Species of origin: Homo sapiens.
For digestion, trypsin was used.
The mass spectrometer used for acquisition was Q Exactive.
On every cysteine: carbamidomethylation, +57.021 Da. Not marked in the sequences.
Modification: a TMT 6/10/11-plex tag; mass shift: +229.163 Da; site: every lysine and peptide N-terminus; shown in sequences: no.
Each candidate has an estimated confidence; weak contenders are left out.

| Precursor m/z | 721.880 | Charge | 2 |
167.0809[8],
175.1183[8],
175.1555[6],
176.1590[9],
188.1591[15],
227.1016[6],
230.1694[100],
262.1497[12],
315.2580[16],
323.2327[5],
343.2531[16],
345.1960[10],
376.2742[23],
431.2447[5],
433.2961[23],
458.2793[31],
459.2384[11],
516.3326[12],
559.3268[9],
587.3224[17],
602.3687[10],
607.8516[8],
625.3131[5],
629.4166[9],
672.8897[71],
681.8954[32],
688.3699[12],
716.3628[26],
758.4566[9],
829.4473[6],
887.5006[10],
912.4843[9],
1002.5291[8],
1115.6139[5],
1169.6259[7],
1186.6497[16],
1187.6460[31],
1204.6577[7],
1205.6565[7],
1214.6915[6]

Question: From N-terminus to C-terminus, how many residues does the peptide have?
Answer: A total of 8 residues.

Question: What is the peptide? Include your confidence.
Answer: IDEELT(ph)GK
Confidence: firm, 99%

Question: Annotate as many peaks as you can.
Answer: 230.1694: tag ion; 315.2580: a1; 343.2531: b1; 376.2742: y1; 433.2961: y2; 458.2793: b2; 516.3326: y3-H3PO4; 559.3268: a3; 587.3224: b3; 629.4166: y4-H3PO4; 672.8897: parent-H3PO4++; 688.3699: a4; 716.3628: b4; 758.4566: y5-H3PO4; 829.4473: b5; 887.5006: y6-H3PO4; 912.4843: b6-H3PO4; 1002.5291: y7-H3PO4

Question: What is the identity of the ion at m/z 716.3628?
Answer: Ion b4 is the peak at m/z 716.3628: the first 4 residues (IDEE), charge 1+.